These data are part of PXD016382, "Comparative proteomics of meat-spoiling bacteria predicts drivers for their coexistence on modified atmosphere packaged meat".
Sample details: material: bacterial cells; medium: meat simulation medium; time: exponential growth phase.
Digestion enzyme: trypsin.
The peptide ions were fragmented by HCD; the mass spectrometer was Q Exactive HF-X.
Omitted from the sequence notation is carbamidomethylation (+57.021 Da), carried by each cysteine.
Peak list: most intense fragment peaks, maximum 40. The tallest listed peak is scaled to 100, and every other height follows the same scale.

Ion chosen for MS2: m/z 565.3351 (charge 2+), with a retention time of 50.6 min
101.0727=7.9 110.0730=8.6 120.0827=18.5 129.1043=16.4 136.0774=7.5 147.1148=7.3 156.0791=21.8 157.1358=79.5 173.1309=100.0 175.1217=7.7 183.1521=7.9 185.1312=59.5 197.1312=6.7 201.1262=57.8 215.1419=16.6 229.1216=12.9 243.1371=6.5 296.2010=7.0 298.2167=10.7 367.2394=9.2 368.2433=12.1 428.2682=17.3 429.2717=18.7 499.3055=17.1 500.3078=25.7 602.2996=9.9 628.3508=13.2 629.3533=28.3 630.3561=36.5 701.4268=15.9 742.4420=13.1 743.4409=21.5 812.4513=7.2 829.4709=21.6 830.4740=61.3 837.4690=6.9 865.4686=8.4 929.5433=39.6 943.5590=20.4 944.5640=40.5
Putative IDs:
- TVVELNDLVK - 0.85
Mods: none
Calculated mass: 1128.6390 Da
Precursor mass error: +14.7 ppm
Intensity explained: 33%
Backbone bonds with an ion: 4 of 9
Protein match: Large ribosomal subunit protein bL12 (rplL, A0A1D2L462)
Position in protein: 16-25
Measured neutral mass: 1128.656 Da
Peptide ends: one end was not made by the enzyme
Identified fragments:
- a2, 173.1309
- y7, 830.4740
- b2, 201.1262
- y8, 929.5433
- y1-H2O, 129.1043
- y6, 701.4268
- y1, 147.1148